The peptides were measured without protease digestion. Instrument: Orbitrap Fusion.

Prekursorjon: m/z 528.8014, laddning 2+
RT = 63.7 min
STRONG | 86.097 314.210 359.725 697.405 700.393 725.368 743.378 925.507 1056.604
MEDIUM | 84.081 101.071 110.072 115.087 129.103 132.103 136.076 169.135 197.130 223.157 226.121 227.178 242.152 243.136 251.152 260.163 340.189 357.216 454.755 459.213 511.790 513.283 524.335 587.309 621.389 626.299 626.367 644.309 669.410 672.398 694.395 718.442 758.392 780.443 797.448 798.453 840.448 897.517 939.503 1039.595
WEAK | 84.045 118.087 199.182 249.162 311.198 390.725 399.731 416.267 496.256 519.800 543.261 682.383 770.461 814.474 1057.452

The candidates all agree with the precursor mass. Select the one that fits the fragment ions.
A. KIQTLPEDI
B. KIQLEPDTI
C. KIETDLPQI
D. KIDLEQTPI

Answer: C

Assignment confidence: 0.98
Interpreted peaks: 84.05 (Imm-E-H2O), 84.08 (Imm-K-NH3), 86.10 (Imm-L/I), 101.07 (Imm-Q), 132.10 (y(1)), 242.15 (y(2)-H2O), 243.14 (y(2)-NH3), 260.16 (y(2)), 340.19 (y(3)-NH3), 357.22 (y(3)), 459.21 (internal IETD), 519.80 (precursor-H2O++), 587.31 (b(5)), 672.40 (a(6)), 682.38 (b(6)-H2O), 700.39 (b(6)), 797.45 (b(7)), 897.52 (a(8)), 925.51 (b(8)), 1056.60 (precursor)